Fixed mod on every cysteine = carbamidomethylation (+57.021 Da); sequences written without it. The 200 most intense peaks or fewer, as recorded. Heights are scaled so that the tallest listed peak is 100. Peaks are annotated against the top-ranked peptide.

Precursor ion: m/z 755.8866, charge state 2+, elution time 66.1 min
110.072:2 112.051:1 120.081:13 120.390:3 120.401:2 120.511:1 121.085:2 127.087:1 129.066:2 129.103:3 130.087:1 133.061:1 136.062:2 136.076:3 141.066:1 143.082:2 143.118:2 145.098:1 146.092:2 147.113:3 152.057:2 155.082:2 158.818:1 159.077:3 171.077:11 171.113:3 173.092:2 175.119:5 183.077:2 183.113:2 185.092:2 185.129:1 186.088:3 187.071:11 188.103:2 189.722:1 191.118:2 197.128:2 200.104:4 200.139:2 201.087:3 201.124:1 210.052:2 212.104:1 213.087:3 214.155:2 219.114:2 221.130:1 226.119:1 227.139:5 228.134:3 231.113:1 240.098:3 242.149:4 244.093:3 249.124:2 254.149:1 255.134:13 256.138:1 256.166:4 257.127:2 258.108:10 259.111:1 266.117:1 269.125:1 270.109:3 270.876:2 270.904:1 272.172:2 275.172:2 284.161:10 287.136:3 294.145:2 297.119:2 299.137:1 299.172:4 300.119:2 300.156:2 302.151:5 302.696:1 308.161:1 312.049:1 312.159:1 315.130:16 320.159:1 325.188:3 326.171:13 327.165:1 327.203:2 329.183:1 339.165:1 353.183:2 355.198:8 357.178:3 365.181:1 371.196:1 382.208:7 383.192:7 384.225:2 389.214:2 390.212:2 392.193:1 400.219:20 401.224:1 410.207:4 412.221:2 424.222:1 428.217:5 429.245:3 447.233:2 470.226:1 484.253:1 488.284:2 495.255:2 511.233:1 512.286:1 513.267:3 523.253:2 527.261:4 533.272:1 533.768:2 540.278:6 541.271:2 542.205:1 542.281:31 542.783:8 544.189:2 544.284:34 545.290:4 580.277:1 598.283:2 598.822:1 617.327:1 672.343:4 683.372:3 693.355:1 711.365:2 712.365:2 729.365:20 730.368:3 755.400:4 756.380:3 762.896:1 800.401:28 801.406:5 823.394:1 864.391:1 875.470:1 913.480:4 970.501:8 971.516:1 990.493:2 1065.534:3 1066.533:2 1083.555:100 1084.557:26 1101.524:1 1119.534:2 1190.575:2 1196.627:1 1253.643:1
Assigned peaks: 127.087 is internal PG-CO, 129.066 is internal AG, 143.082 is internal P[+15.9949]G-CO, 143.118 is internal GL-CO, 155.082 is internal PG, 159.077 is a2, 171.077 is internal P[+15.9949]G, 171.113 is internal GL, 173.092 is internal EA-CO, 175.119 is y1, 183.077 is internal EA-H2O, 185.129 is internal IA, 186.088 is internal GQ, 187.071 is b2, 201.087 is internal EA, 226.119 is internal QP, 227.139 is internal LP[+15.9949], 240.098 is b3-H2O, 242.149 is internal AGL, 257.127 is internal AGQ, 258.108 is b3, 259.111 is b3 isotope, 284.161 is internal GLP[+15.9949], 287.136 is a4, 297.119 is b4-H2O, 299.137 is internal PGSG, 299.172 is internal GIAG, 315.130 is b4, 355.198 is internal AGLP[+15.9949], 365.181 is y8(2+), 392.193 is y9-NH3(2+), 400.219 is a5, 401.224 is a5 isotope, 410.207 is b5-H2O, 412.221 is internal P[+15.9949]GIAG, 428.217 is b5, 447.233 is y5, 523.253 is b6-H2O, 527.261 is y6-NH3, 533.272 is y12-H2O(2+), 533.768 is y12-NH3(2+), 540.278 is internal P[+15.9949]GIAGQ, 542.281 is y12(2+), 542.783 is y12(2+) isotope, 544.284 is y6, 545.290 is y6 isotope, 580.277 is b7-H2O, 598.283 is b7, 598.822 is y13(2+), 672.343 is y7, 683.372 is a8, 693.355 is b8-H2O, 711.365 is b8, 729.365 is y8, 730.368 is y8 isotope, 800.401 is y9, 801.406 is y9 isotope, 913.480 is y10, 970.501 is y11, 1083.555 is y12, 1084.557 is y12 isotope, 1190.575 is b14-H2O
Best hit: GEAGLP[+15.9949]GIAGQPGSGAR (0.90)
Monoisotopic mass: 1509.7536 Da; Matched intensity: 68%; Backbone bonds with an ion: 12 of 16; Protein: Nematode cuticle collagen N-terminal domain-containing protein (col-143, O17038); Residues: 104-120; Taxon: Caenorhabditis elegans

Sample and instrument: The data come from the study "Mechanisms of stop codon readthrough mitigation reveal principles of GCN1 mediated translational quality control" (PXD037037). The study's record names Caenorhabditis elegans and Homo sapiens. Peptides were generated by digestion with trypsin. Fragment spectra were generated by HCD and measured on Q Exactive HF.